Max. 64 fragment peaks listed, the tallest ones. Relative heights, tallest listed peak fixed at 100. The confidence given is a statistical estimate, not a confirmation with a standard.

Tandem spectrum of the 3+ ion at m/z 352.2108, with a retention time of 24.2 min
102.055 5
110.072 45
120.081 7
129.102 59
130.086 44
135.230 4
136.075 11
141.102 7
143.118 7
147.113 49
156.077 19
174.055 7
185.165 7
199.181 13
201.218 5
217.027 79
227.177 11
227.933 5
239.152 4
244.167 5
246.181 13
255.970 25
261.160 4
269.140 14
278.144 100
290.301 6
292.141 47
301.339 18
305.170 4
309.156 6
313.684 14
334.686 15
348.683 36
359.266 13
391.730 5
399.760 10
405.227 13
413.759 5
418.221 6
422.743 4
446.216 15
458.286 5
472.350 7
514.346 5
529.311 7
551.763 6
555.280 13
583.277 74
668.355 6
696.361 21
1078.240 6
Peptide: VRCSHLLVK
Estimated probability: 0.99
Next best: n/a
Modifications: none | Formula: C46H83N15O11S | Share of listed intensity explained: 53% | Cleavages seen: 5 of 8 | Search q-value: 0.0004 | Precursor neutral mass: 1053.611 Da | Order not fixed by the main ion series: V1-S4
Assigned peaks:
102.055 5 ?
110.072 45 imm H
120.081 7 b2-NH3++
129.102 59 y1-H2O+
130.086 44 y1-NH3+
135.230 4 ?
136.075 11 ?
141.102 7 ?
143.118 7 ?
147.113 49 y1+
156.077 19 ?
174.055 7 ?
185.165 7 ?
199.181 13 internal LL-CO
201.218 5 ?
217.027 79 ?
227.177 11 internal LL
227.933 5 ?
239.152 4 b2-NH3+
244.167 5 ?
246.181 13 y2+
255.970 25 ?
261.160 4 ?
269.140 14 ?
278.144 100 ?
290.301 6 ?
292.141 47 b5++
301.339 18 ?
305.170 4 ?
309.156 6 ?
313.684 14 ?
334.686 15 ?
348.683 36 b6++
359.266 13 y3+
391.730 5 ?
399.760 10 ?
405.227 13 b7++
413.759 5 ?
418.221 6 a4+
422.743 4 ?
446.216 15 b4+
458.286 5 ?
472.350 7 y4+
514.346 5 ?
529.311 7 ?
551.763 6 ?
555.280 13 a5+
583.277 74 b5+
668.355 6 ?
696.361 21 b6+
1078.240 6 ?

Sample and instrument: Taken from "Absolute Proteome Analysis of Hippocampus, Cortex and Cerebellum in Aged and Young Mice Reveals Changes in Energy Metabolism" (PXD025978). Species sampled: Mus musculus. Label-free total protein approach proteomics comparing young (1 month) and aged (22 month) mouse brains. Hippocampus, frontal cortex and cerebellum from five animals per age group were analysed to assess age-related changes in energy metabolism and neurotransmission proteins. The sample: strain: C57BL/10J; extract: SDS lysate, MED FASP LysC and trypsin digest. Protein digestion was performed with trypsin. MS2 spectra: HCD, acquired on Q Exactive HF.